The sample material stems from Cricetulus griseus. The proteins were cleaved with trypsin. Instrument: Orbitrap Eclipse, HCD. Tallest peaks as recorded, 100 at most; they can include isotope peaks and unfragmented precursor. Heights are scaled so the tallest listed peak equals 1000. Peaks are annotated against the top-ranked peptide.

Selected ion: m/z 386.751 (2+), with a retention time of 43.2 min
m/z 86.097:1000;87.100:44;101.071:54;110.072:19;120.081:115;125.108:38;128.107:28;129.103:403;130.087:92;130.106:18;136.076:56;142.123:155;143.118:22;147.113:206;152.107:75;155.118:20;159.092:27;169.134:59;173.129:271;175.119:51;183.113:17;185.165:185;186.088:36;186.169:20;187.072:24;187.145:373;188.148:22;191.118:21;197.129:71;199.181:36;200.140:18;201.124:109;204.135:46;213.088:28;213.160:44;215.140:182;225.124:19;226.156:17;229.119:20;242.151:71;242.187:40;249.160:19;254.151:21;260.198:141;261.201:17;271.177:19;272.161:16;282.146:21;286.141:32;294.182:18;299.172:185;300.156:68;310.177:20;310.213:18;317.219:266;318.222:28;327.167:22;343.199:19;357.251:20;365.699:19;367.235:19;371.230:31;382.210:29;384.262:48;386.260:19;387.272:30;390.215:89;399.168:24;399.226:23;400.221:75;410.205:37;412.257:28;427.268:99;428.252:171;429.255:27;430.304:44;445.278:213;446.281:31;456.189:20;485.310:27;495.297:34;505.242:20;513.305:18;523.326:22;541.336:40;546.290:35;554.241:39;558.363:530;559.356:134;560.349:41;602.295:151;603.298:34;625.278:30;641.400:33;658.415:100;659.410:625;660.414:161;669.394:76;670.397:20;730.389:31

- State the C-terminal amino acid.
  Lysine, symbol K.

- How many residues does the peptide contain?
  Residues: 7.

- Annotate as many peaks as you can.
  y1+ +K 147.113, y2+ +L 260.198, y3+ +G 317.219, y4+ +Q 445.278, y5+ +I 558.363, y6+ +T 659.410, b2+ +LT 215.140, b5+ +IQG 513.305, y1-H2O+ 129.103, y1-NH3+ 130.087, y2-H2O+ 242.187, y4-H2O+ 427.268, y4-NH3+ 428.252, y5-NH3+ 541.336, y6-H2O+ 641.400, b2-H2O+ 197.129, b3-H2O+ 310.213, b5-H2O+ 495.297, a2+ 187.145, a5+ 485.310, int(QG) 186.088, int(IQ) 242.151, int(IQG) 299.172, int(TIQ) 343.199, int(TIQG) 400.221, int(IQGL) 412.257, imm. L/I 86.097, imm. Q 101.071, imm. L/I isotope 87.100, y1-H2O+ isotope 130.106, a2+ isotope 188.148, y2+ isotope 261.201, y3+ isotope 318.222, y4-NH3+ isotope 429.255, y4+ isotope 446.281, y6+ isotope 660.414

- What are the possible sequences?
  LTIQGLK, probability 0.90
Probable co-eluting peptide: TVDLKPDWGK (3+), giving b2+ 201.124, y2+ 204.135, y3+ 390.215, y4+ 505.242, y5+ 602.295, y6+ 730.389